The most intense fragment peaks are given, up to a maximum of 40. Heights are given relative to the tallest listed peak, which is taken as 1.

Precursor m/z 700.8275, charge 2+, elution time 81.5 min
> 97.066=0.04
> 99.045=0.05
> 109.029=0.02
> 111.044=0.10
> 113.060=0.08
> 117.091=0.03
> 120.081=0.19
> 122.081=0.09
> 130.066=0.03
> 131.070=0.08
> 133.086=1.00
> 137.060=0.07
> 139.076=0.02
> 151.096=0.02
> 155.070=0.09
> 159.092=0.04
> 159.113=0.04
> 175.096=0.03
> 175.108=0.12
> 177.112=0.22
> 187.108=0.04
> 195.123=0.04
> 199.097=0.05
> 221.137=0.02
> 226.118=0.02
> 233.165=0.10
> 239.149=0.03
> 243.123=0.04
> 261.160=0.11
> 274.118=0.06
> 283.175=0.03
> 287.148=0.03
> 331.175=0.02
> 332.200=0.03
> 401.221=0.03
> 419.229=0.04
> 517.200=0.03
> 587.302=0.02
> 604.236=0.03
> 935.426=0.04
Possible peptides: {"IFASWSAGDFGSVG": "very likely"}
Elemental formula: C65H89N15O20
Precursor error: -0.3 ppm
Share of listed intensity explained: 23%
Bonds covered: 5 of 13
Taxon: Homo sapiens
Neutral mass: 1399.640 Da
Residues the ladder does not order: I1-F2, W5-D9, F10-S12, V13-G14
Annotation: 175.11 y2 | 261.16 b2 | 332.20 b3 | 419.23 b4 | 935.43 b9 | 401.22 b4-H2O | 587.30 b5-H2O | 233.17 a2 | 120.08 immonium F | 159.09 immonium W

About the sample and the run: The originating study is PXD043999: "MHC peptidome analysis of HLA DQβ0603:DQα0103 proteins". Sample species: Homo sapiens. Conditions of this sample: material: EBV-transformed B cell line, HLA-DQ peptidome. The peptides under study were measured in the absence of a protease digestion step. The fragmentation method was HCD, and the measurements were made on Q Exactive.